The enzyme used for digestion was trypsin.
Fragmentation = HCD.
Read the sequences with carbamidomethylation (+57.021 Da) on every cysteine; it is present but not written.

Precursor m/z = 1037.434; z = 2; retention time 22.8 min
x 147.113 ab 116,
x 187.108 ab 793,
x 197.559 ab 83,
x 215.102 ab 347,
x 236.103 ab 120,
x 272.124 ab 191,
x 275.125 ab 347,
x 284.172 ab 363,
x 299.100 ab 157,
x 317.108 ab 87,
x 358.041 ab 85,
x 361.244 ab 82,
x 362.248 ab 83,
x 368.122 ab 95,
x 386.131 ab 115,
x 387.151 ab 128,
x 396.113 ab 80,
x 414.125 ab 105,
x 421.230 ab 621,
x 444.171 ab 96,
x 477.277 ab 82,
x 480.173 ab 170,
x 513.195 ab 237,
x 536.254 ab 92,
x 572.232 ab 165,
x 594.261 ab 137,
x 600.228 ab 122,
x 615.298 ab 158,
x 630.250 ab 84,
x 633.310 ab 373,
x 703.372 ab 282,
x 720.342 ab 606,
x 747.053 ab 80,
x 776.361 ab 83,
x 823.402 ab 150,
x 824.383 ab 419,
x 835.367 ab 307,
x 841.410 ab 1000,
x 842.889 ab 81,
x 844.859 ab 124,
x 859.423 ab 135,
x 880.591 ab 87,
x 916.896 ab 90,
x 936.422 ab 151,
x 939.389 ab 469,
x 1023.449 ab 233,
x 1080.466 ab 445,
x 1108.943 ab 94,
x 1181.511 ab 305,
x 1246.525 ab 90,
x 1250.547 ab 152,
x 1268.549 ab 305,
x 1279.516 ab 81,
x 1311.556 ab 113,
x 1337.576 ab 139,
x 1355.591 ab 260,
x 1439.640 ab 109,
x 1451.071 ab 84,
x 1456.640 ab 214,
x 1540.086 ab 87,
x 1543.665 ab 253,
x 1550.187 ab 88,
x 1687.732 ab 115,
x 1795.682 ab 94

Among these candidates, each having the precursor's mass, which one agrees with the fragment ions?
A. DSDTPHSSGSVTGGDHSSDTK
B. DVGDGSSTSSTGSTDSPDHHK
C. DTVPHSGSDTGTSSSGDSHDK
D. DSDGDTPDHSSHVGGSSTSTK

Answer: B, DVGDGSSTSSTGSTDSPDHHK.

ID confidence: 0.99
Peak identities: {"147.113": "y1", "187.108": "a2", "215.102": "b2", "272.124": "b3", "275.125": "HH internal", "284.172": "y2", "317.108": "GDGS internal", "387.151": "b4", "421.230": "y3", "444.171": "b5", "513.195": "b6-H2O", "536.254": "y4", "600.228": "b7-H2O", "615.298": "y5-H2O", "633.310": "y5", "720.342": "y6", "835.367": "y7", "936.422": "y8", "1023.449": "y9", "1080.466": "y10", "1181.511": "y11", "1250.547": "y12-H2O", "1268.549": "y12", "1337.576": "y13-H2O", "1355.591": "y13", "1456.640": "y14", "1543.665": "y15", "1687.732": "y17"}